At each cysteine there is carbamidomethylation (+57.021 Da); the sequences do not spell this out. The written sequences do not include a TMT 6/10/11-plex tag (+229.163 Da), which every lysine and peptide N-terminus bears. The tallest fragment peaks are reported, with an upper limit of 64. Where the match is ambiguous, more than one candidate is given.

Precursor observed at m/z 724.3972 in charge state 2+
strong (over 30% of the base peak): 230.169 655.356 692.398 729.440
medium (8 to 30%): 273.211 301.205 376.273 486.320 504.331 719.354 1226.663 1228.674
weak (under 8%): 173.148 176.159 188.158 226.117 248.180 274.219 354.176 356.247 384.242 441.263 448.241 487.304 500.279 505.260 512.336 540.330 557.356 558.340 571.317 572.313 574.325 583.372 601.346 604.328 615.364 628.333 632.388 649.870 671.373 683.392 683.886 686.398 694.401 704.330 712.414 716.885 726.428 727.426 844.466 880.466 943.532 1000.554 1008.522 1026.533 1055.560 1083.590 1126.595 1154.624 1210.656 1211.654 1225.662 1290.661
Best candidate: AM[Oxidation]GVDPQQK
How sure: near certain
PTMs: oxidation on M2; Chemical formula: C56[13C]8H108N14[15N]2O19S; Calculated mass: 1446.7906 Da; Precursor error: -7.5 ppm; Explained intensity: 79%; Backbone bonds with an ion: 8 of 8; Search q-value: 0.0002; Residues the ladder does not order: none
Annotation: 230.169 is intact tag, 273.211 is a1, 301.205 is b1, 354.176 is PQQ internal, 376.273 is y1, 384.242 is b2-CH4SO, 441.263 is b3-CH4SO, 448.241 is b2, 486.320 is y2-H2O, 487.304 is y2-NH3, 504.331 is y2, 505.260 is b3, 540.330 is b4-CH4SO, 604.328 is b4, 615.364 is y3-NH3, 632.388 is y3, 655.356 is b5-CH4SO, 692.398 is p-CH4SO²⁺, 712.414 is y4-NH3, 719.354 is b5, 729.440 is y4, 844.466 is y5, 880.466 is b7-CH4SO, 943.532 is y6, 1000.554 is y7, 1008.522 is b8-CH4SO, 1083.590 is y8-CH4SO

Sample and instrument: They suggest casein labelled with tandem mass tags (TMT) and measured in four runs, possibly as a method or standard test. Proteolysis was carried out with trypsin. The spectra were recorded with HCD fragmentation.